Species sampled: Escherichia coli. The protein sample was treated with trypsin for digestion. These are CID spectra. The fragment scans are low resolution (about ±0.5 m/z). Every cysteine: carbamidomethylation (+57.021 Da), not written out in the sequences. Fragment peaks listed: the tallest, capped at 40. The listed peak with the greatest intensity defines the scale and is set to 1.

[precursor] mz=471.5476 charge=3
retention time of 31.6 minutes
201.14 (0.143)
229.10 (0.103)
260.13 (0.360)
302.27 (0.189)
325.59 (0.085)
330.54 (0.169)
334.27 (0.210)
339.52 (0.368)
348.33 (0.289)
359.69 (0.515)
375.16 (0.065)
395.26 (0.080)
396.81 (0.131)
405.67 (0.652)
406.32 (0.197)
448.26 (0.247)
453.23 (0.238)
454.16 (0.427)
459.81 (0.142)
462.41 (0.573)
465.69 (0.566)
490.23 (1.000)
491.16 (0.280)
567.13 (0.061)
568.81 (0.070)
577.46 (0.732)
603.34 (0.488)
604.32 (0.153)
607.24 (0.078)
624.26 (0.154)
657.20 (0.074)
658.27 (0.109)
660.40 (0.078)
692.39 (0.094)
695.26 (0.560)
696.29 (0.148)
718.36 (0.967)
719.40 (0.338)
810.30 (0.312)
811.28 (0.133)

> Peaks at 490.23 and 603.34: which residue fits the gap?
The two peaks differ by 113.11; this matches leucine or isoleucine (L/I), residue mass 113.08.

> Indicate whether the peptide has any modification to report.
No, none to report.

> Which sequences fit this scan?
AEHNDGADIDDLK
Match confidence: 99%

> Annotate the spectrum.
260.13: y_2, 375.16: y_3, 490.23: y_4, 603.34: y_5, 302.27: y_5^2+, 718.36: y_6, 359.69: y_6^2+, 395.26: y_7^2+, 448.26: y_12^3+, 201.14: b_2, 567.13: b_5, 624.26: b_6, 695.26: b_7, 348.33: b_7^2+, 810.30: b_8, 405.67: b_8^2+, 462.41: b_9^2+, 577.46: b_11^2+, 396.81: b_8-H2O^2+, 453.23: b_9-H2O^2+, 465.69: precursor-H2O^3+, 491.16: y_4 isotope, 604.32: y_5 isotope, 696.29: b_7 isotope, 719.40: y_6 isotope, 811.28: b_8 isotope

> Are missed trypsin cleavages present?
No missed sites.

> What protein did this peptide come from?
Large ribosomal subunit protein uL22 (rplV, P61177), residues 58 to 70.